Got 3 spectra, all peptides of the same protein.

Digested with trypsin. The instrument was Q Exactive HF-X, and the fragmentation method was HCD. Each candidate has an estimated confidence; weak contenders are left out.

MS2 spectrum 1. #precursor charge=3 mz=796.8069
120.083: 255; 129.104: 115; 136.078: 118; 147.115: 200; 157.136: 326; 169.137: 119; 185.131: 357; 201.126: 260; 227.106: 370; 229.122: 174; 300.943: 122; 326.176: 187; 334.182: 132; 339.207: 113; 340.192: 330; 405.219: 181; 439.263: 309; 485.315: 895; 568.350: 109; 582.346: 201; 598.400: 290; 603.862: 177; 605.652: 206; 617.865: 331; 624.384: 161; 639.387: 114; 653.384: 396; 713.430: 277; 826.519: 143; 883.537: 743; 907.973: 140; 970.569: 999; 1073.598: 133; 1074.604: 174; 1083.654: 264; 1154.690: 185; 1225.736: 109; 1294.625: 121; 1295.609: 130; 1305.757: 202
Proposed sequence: PELVGKPVETLAAISGLDIPAGIK
Estimated confidence: high
Fragment annotation:
120.083: 255 n/a; 129.104: 115 y1-H2O; 136.078: 118 n/a; 147.115: 200 y1; 157.136: 326 internal LA-CO; 169.137: 119 n/a; 185.131: 357 internal LA; 201.126: 260 internal IS; 227.106: 370 b2; 229.122: 174 internal VE; 300.943: 122 n/a; 326.176: 187 internal PVE; 334.182: 132 n/a; 339.207: 113 internal IPAG; 340.192: 330 b3; 405.219: 181 n/a; 439.263: 309 b4; 485.315: 895 y5; 568.350: 109 n/a; 582.346: 201 b11 2+; 598.400: 290 y6; 603.862: 177 n/a; 605.652: 206 n/a; 617.865: 331 b12 2+; 624.384: 161 b6; 639.387: 114 n/a; 653.384: 396 b13 2+; 713.430: 277 y7; 826.519: 143 y8; 883.537: 743 y9; 907.973: 140 n/a; 970.569: 999 y10; 1073.598: 133 n/a; 1074.604: 174 n/a; 1083.654: 264 y11; 1154.690: 185 y12; 1225.736: 109 y13; 1294.625: 121 n/a; 1295.609: 130 n/a; 1305.757: 202 b13

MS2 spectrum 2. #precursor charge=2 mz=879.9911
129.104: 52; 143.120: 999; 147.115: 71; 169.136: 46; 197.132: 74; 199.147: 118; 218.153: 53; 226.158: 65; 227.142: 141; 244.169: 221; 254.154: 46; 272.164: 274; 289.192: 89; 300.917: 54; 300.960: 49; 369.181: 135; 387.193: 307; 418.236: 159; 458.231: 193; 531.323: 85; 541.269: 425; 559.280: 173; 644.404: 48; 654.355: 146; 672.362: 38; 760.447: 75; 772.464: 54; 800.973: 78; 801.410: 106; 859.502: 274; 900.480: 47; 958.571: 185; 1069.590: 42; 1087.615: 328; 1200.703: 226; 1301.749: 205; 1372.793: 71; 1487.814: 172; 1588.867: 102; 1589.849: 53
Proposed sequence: [+57.0215]-ITDATLEVSQLIEAAK
Estimated confidence: fairly high
Fragment annotation:
129.104: 52 y1-H2O; 143.120: 999 a1; 147.115: 71 y1; 169.136: 46 n/a; 197.132: 74 n/a; 199.147: 118 n/a; 218.153: 53 y2; 226.158: 65 n/a; 227.142: 141 n/a; 244.169: 221 a2; 254.154: 46 b2-H2O; 272.164: 274 b2; 289.192: 89 y3; 300.917: 54 n/a; 300.960: 49 n/a; 369.181: 135 b3-H2O; 387.193: 307 b3; 418.236: 159 y4; 458.231: 193 b4; 531.323: 85 y5; 541.269: 425 b5-H2O; 559.280: 173 b5; 644.404: 48 y6; 654.355: 146 b6-H2O; 672.362: 38 b6; 760.447: 75 n/a; 772.464: 54 y7; 800.973: 78 n/a; 801.410: 106 b7; 859.502: 274 y8; 900.480: 47 b8; 958.571: 185 y9; 1069.590: 42 n/a; 1087.615: 328 y10; 1200.703: 226 y11; 1301.749: 205 y12; 1372.793: 71 y13; 1487.814: 172 y14; 1588.867: 102 y15; 1589.849: 53 n/a

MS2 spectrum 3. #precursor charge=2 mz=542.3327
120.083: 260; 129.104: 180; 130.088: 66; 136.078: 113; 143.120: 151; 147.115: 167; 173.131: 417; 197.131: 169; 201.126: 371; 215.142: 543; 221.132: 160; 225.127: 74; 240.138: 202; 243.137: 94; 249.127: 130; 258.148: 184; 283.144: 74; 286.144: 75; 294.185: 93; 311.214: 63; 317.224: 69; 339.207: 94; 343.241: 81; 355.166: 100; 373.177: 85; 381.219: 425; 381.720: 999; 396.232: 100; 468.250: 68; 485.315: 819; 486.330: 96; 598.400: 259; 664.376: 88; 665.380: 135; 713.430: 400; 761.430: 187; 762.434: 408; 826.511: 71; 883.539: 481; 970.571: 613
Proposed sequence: ISGLDIPAGIK
Estimated confidence: high
Fragment annotation:
120.083: 260 n/a; 129.104: 180 y1-H2O; 130.088: 66 y1-NH3; 136.078: 113 n/a; 143.120: 151 n/a; 147.115: 167 y1; 173.131: 417 a2; 197.131: 169 n/a; 201.126: 371 b2; 215.142: 543 n/a; 221.132: 160 n/a; 225.127: 74 n/a; 240.138: 202 b3-H2O; 243.137: 94 n/a; 249.127: 130 n/a; 258.148: 184 b3; 283.144: 74 n/a; 286.144: 75 internal GLD; 294.185: 93 n/a; 311.214: 63 n/a; 317.224: 69 y3; 339.207: 94 internal IPAG; 343.241: 81 n/a; 355.166: 100 n/a; 373.177: 85 internal SGLD; 381.219: 425 n/a; 381.720: 999 n/a; 396.232: 100 n/a; 468.250: 68 b5-H2O; 485.315: 819 y5; 486.330: 96 n/a; 598.400: 259 y6; 664.376: 88 n/a; 665.380: 135 n/a; 713.430: 400 y7; 761.430: 187 n/a; 762.434: 408 n/a; 826.511: 71 y8; 883.539: 481 y9; 970.571: 613 y10

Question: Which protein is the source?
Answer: Acetaldehyde dehydrogenase (BTBSAS_20015, A0A1D2LUF8, Brochothrix thermosphacta).

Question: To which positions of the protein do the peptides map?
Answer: ITDATLEVSQLIEAAK (4-19), PELVGKPVETLAAISGLDIPAGIK (297-320), ISGLDIPAGIK (310-320).

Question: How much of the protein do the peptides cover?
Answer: 40 of 446 residues, which is 9%.